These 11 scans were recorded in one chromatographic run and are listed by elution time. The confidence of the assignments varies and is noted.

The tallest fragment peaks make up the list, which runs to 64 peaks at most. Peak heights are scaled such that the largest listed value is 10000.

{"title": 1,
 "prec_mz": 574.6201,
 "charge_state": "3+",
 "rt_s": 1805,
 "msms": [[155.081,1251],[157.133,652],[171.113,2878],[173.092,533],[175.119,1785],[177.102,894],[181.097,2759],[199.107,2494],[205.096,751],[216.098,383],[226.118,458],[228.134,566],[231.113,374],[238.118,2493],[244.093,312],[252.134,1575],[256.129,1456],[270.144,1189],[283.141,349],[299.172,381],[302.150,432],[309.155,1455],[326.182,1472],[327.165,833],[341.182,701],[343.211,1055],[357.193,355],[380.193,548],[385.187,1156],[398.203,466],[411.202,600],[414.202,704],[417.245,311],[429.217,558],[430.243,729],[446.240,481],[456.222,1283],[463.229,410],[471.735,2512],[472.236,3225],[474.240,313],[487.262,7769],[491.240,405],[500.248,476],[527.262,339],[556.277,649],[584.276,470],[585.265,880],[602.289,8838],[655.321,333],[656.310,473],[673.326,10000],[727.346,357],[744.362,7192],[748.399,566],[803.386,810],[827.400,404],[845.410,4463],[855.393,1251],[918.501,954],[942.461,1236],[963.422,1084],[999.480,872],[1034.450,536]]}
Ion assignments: 748.399 y(6); 918.501 y(8); 244.093 b(2); 216.098 a(2)
Possible sequences:
1. NEM[+15.9949]SVNIGISDKDRK, low

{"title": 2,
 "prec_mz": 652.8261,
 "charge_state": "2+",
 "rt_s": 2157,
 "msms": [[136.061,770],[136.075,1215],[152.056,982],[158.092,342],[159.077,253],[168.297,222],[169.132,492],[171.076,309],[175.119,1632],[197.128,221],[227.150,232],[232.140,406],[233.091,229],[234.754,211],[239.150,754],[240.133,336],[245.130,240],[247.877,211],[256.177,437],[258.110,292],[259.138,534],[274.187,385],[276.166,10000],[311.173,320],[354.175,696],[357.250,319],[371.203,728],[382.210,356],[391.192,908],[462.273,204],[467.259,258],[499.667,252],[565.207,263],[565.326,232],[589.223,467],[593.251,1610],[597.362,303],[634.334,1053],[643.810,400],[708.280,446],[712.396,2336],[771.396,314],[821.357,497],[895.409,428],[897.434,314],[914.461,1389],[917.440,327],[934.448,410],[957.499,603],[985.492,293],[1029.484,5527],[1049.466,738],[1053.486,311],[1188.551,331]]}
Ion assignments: 175.119 y(1); 276.166 y(2); 391.192 y(3); 593.251 y(5); 708.280 y(6); 821.357 y(7); 934.448 y(8); 1049.466 y(9); 256.177 b(2); 371.203 b(3); 712.396 b(6); 914.461 b(8); 1029.484 b(9); 158.092 y(1)-17; 259.138 y(2)-17; 1188.551 y(10)-17; 239.150 b(2)-17; 354.175 b(3)-17; 467.259 b(4)-17; 897.434 b(8)-17
Possible sequences:
1. VRDLLDSDDTR, high

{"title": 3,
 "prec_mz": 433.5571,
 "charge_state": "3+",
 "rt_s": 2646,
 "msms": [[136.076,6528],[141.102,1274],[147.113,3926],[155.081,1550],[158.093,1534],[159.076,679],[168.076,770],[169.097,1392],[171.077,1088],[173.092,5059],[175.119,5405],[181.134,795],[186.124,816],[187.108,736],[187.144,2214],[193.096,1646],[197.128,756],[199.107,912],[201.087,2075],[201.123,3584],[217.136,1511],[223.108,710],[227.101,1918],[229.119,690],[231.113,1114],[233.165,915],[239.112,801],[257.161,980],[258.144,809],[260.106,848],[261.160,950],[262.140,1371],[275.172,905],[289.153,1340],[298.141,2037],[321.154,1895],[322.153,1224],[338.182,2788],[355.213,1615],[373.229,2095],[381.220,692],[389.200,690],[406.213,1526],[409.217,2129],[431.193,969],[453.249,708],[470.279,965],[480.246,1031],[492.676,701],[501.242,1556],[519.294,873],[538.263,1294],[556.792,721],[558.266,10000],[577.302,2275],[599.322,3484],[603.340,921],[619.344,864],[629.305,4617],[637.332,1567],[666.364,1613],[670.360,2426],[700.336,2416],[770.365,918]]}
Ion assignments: 175.119 y(1); 338.182 y(2); 501.242 y(3); 558.266 y(4); 629.305 y(5); 700.336 y(6); 373.229 b(3); 470.279 b(4); 599.322 b(5); 670.360 b(6); 158.093 y(1)-17; 321.154 y(2)-17; 355.213 b(3)-18; 453.249 b(4)-17; 173.092 int(EA-28); 199.107 int(PE-28); 201.087 int(EA); 227.101 int(PE); 298.141 int(PEA); 136.076 Imm-Y
Possible sequences:
1. KLMPEAAGYYR, high

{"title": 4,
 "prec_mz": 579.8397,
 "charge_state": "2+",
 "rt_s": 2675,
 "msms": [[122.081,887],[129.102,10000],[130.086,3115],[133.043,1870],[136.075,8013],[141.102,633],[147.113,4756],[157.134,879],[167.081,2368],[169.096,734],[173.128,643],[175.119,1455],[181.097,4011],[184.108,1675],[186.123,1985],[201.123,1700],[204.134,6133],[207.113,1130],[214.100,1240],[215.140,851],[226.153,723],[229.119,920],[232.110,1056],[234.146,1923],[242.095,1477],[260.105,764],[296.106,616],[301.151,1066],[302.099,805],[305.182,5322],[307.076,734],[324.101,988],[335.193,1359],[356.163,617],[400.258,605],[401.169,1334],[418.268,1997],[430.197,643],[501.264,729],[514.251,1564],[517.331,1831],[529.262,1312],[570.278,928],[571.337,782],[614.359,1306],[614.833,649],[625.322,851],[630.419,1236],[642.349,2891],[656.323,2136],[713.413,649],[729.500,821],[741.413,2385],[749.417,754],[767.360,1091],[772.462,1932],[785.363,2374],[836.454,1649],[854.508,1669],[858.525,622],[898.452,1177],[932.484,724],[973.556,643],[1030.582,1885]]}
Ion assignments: 147.113 y(1); 204.134 y(2); 305.182 y(3); 418.268 y(4); 517.331 y(5); 630.419 y(6); 729.500 y(7); 858.525 y(8); 973.556 y(9); 1030.582 y(10); 186.123 b(2); 301.151 b(3); 430.197 b(4); 529.262 b(5); 642.349 b(6); 741.413 b(7); 854.508 b(8); 129.102 y(1)-18; 130.086 y(1)-17; 400.258 y(4)-18; 169.096 b(2)-17; 625.322 b(6)-17; 501.264 a(5); 571.337 precursor-17^2+; 302.099 int(GDE); 401.169 int(GDEV)
Possible sequences:
1. KGDEVIVLTGK, high
Likely co-fragmented peptide: QMIESSFTSK (2+, m/z 579.28): 234.146 y(2); 260.105 b(2); 335.193 y(3); 656.323 y(6); 785.363 y(7); 898.452 y(8)

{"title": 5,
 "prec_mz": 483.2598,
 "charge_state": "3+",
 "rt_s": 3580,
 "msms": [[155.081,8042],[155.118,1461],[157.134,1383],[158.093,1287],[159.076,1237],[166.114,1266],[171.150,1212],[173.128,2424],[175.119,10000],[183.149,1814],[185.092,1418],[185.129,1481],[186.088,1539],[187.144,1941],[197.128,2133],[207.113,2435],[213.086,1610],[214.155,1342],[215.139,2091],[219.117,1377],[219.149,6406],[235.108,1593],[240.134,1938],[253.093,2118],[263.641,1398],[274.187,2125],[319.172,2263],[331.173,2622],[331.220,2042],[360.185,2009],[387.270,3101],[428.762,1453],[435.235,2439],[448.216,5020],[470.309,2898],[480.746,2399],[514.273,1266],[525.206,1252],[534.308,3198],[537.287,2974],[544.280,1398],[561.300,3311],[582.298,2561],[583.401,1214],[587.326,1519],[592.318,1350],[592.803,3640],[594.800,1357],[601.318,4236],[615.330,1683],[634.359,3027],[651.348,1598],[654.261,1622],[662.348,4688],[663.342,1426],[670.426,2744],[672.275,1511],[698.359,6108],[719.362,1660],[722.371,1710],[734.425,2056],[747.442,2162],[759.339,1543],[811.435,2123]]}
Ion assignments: 175.119 y(1); 331.220 y(2); 166.114 y(2)^2+; 331.173 y(5)^2+; 480.746 y(8)^2+; 537.287 y(9)^2+; 601.318 y(10)^2+; 158.093 y(1)-17; 759.339 y(6)-17; 592.318 y(10)-18^2+; 592.803 y(10)-17^2+; 219.149 a(2)
Possible sequences:
1. FVQLALDNTDRR, high
Likely co-fragmented peptide: DHGQSFLTLESGR (3+, m/z 482.90): 253.093 b(2); 319.172 y(3); 448.216 y(4); 525.206 b(5); 561.300 y(5); 662.348 y(6); 672.275 b(6)

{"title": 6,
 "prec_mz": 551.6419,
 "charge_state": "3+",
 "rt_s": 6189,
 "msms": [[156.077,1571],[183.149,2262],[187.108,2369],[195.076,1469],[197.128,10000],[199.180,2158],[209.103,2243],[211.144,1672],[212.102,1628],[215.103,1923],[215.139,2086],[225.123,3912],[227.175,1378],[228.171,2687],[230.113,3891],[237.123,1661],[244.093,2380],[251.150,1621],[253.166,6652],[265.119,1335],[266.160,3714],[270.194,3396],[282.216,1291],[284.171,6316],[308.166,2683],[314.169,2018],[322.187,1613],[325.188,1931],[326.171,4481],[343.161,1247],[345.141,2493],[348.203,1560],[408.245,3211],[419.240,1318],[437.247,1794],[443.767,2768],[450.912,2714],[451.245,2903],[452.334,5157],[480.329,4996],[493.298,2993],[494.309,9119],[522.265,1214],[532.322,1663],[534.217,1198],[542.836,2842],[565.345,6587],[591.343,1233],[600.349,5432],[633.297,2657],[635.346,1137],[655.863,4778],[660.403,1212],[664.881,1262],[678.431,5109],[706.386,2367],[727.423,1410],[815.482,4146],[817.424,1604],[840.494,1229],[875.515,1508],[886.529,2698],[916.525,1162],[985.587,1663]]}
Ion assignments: 284.171 y(2); 494.309 y(4); 565.345 y(5); 678.431 y(6); 815.482 y(7); 408.245 y(7)^2+; 886.529 y(8); 443.767 y(8)^2+; 985.587 y(9); 493.298 y(9)^2+; 542.836 y(10)^2+; 600.349 y(11)^2+; 225.123 b(2); 326.171 b(3); 266.160 y(2)-18; 591.343 y(11)-18^2+; 655.863 y(12)-17^2+; 706.386 y(13)-17^2+; 308.166 b(3)-18; 197.128 a(2); 183.149 int(PL-28); 187.108 int(DV-28); 209.103 int(AH); 211.144 int(PL); 212.102 int(TQ-18); 215.103 int(DV); 215.139 int(LT); 230.113 int(TQ); 244.093 int(QD); 251.150 int(HL); 314.169 int(DVV); 322.187 int(AHL); 343.161 int(QDV); 345.141 int(TQD); 348.203 int(PLH); 419.240 int(HLAP)
Possible sequences:
1. [-17.0265]-QLTQDVVAHLAPLHK, high

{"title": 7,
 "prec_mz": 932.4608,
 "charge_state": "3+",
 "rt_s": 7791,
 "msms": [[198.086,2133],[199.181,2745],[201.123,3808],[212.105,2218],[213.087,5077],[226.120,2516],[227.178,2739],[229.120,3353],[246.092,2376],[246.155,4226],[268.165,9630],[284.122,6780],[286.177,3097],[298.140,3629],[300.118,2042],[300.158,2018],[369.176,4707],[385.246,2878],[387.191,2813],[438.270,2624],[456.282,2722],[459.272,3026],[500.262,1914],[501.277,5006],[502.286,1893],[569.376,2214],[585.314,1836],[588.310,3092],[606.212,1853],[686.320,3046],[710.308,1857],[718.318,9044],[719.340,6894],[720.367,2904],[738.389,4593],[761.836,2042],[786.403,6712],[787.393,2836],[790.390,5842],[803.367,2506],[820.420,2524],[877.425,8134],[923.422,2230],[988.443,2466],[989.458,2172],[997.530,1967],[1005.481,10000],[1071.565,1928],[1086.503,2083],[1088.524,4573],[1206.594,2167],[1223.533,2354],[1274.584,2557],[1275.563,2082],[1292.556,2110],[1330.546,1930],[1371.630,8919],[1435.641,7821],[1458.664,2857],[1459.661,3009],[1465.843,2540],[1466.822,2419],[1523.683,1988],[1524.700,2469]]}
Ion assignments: 246.155 y(2); 459.272 y(4); 588.310 y(5); 719.340 y(6); 790.390 y(7); 877.425 y(8); 1005.481 y(9); 1223.533 y(11); 1435.641 y(13); 718.318 y(13)^2+; 761.836 y(14)^2+; 286.177 b(3); 385.246 b(4); 456.282 b(5); 569.376 b(6); 387.191 y(7)-17^2+; 988.443 y(9)-17; 1088.524 y(10)-64; 1274.584 y(12)-64; 1371.630 y(13)-64; 686.320 y(13)-64^2+; 1458.664 y(14)-64; 268.165 b(3)-18; 438.270 b(5)-18; 1071.565 b(11)-18; 201.123 int(LS); 213.087 int(PD); 284.122 int(PDA); 300.118 int(SPD); 1459.661 y(14)-64 13C
Possible sequences:
1. ATLVALQTFGSALSPDAM[+15.9949]QSAMENVAR, high

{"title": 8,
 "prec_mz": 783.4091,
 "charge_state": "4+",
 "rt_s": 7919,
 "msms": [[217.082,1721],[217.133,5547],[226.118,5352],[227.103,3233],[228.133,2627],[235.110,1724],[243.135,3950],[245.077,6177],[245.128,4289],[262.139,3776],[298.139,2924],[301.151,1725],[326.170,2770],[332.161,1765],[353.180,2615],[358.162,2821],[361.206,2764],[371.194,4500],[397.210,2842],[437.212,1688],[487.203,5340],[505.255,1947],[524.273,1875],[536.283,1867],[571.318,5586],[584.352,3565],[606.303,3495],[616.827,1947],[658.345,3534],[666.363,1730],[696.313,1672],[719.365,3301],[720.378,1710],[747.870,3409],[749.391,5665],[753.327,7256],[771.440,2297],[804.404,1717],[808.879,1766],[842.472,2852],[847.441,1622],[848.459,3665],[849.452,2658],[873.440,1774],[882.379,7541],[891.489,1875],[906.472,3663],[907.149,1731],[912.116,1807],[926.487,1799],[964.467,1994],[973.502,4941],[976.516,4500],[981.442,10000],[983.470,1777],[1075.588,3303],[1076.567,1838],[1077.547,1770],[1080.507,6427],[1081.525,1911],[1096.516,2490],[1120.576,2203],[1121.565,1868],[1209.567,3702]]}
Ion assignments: 571.318 y(6); 658.345 y(7); 771.440 y(8); 842.472 y(9); 973.502 y(10); 1120.576 y(11); 749.391 b(7); 848.459 b(8); 976.516 b(9); 1075.588 b(10)
Possible sequences:
1. LHVQDGVVQVVQPAEPQWFMAISPQAAGK, fairly high

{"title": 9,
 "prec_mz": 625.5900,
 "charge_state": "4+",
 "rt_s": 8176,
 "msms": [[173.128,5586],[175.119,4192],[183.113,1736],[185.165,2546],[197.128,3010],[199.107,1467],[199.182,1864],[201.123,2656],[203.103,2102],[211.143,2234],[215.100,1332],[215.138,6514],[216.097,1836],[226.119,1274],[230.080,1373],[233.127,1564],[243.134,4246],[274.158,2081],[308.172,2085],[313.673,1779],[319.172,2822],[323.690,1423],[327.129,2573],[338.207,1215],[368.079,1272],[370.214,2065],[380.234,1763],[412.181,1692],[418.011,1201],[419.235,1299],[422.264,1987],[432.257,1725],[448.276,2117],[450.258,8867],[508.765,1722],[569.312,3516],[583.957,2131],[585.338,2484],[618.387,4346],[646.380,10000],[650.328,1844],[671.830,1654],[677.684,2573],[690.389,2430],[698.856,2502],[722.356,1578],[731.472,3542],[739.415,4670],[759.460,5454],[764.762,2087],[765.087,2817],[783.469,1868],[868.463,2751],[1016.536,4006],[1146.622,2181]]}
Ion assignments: 175.119 y(1); 319.172 y(3); 432.257 y(4); 569.312 y(5); 313.673 y(6)^2+; 739.415 y(7); 370.214 y(7)^2+; 868.463 y(8); 583.957 y(16)^3+; 677.684 y(19)^3+; 243.134 b(2); 338.207 b(3)-18; 215.138 a(2); 308.172 int(HGL); 327.129 int(PND)
Possible sequences:
1. ELLLPLAHGLTPNDFELGHLSGR, fairly high
Likely co-fragmented peptide: RHGVPVIVDNTVATPYLLRPFEHGADIVVHSLTK (6+, m/z 626.01): 448.276 y(4); 450.258 b(4); 585.338 y(5); 646.380 b(6); 759.460 b(7); 783.469 y(7)

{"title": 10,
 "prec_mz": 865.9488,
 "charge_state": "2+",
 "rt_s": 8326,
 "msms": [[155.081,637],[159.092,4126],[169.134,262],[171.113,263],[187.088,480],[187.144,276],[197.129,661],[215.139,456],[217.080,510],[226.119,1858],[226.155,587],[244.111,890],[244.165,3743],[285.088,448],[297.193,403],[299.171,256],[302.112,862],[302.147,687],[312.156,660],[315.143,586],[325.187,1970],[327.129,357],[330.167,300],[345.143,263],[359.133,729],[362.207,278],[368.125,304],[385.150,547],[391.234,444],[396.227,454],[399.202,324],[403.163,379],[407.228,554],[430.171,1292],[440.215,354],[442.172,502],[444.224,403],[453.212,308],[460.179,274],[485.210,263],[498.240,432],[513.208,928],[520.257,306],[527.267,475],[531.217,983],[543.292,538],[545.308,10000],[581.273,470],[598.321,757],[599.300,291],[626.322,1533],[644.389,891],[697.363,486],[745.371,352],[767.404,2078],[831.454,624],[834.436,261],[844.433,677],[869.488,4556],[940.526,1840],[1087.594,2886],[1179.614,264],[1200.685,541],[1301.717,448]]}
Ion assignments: 244.165 y(2); 391.234 y(3); 545.308 y(5); 869.488 y(8); 940.526 y(9); 1087.594 y(10); 1200.685 y(11); 1301.717 y(12); 315.143 b(3); 430.171 b(4); 531.217 b(5); 226.155 y(2)-18; 513.208 b(5)-18; 155.081 int(PG); 169.134 int(VP-28); 187.144 int(TI-28); 197.129 int(VP); 215.139 int(TI); 217.080 int(DT); 226.119 int(PQ); 302.112 int(WD); 312.156 int(DTI-18); 325.187 int(PQV); 330.167 int(DTI); 359.133 int(GWD); 362.207 int(TIF); 385.150 int(WDT-18); 396.227 int(APQV); 399.202 int(PGFP); 403.163 int(WDT); 444.224 int(FAPQ); 460.179 int(GWDT); 159.092 Imm-W
Possible sequences:
1. AGWDTIFAPQVPGFPK, high

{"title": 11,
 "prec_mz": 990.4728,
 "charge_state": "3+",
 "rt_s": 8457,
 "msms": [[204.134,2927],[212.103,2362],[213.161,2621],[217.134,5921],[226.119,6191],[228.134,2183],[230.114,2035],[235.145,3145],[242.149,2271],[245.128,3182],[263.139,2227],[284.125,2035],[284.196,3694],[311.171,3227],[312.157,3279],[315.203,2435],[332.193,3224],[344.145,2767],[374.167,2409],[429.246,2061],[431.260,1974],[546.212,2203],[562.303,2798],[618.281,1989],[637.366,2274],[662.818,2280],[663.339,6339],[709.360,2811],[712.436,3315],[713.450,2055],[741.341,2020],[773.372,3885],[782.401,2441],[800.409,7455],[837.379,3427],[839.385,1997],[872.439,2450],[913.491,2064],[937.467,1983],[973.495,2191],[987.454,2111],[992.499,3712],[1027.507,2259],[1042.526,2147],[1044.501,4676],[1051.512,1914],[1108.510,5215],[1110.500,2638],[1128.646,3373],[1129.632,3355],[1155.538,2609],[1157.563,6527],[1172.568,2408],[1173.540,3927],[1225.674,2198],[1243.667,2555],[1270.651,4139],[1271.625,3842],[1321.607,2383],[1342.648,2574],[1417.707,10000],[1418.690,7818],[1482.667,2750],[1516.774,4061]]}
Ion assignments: 837.379 y(7); 1108.510 y(10); 741.341 y(13)^2+; 228.134 b(3); 637.366 b(7); 1044.501 y(10)-64; 1173.540 y(11)-64
Possible sequences:
1. AGVPVNVSLSTVFGC[+57.0215]PFEGDVSEAEVM[+15.9949]R, low

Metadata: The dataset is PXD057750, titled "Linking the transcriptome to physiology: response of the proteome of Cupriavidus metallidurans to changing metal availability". Taxon: Cupriavidus metallidurans CH34. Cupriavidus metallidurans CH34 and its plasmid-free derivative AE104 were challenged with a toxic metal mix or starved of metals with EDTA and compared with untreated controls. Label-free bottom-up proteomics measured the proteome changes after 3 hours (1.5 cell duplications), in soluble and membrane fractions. Sample conditions: medium: Tris-buffered mineral salt medium with sodium gluconate. The proteins were cleaved with trypsin. Fragment spectra were generated by HCD and measured on Orbitrap Exploris 480.